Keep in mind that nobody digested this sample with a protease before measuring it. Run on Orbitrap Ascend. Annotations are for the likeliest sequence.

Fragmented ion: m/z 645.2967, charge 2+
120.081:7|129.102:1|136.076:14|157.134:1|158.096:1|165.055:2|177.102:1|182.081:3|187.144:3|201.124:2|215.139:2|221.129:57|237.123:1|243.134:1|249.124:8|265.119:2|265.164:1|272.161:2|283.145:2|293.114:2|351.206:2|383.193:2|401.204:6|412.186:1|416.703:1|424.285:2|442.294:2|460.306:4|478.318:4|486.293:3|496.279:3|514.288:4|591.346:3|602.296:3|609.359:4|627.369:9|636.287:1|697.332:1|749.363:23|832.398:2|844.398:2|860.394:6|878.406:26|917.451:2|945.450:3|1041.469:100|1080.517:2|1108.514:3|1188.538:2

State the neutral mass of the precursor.
Using (m/z − 1.00728) × 2, the mass is 1288.579 Da.

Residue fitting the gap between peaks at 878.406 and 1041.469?
The gap is 163.063, which matches tyrosine (Y), residue mass 163.063.

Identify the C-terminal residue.
Tyrosine [Y].

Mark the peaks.
imm(F)	120.08
imm(Y)	136.08
y1	182.08
a2	221.13
internal TY-CO	237.12
b2	249.12
internal TY	265.12
internal YE	293.11
b3	412.19
y4	602.30
parent-H2O²⁺	636.29
y5	749.36
b6	844.40
y6-H2O	860.39
y6	878.41
a7	917.45
b7	945.45
y7	1041.47
a8	1080.52
b8	1108.51
y8	1188.54

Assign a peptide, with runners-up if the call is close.
* TFYEFRTYY | confident

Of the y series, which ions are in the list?
y1, y4, y5, y6, y7 and y8.

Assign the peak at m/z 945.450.
mz=945.450; ion=b7; description=the first 7 residues (TFYEFRT), charge 1+

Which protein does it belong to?
Protein NipSnap homolog 3B (NIPSNAP3B, Q9BS92), residues 35 to 43.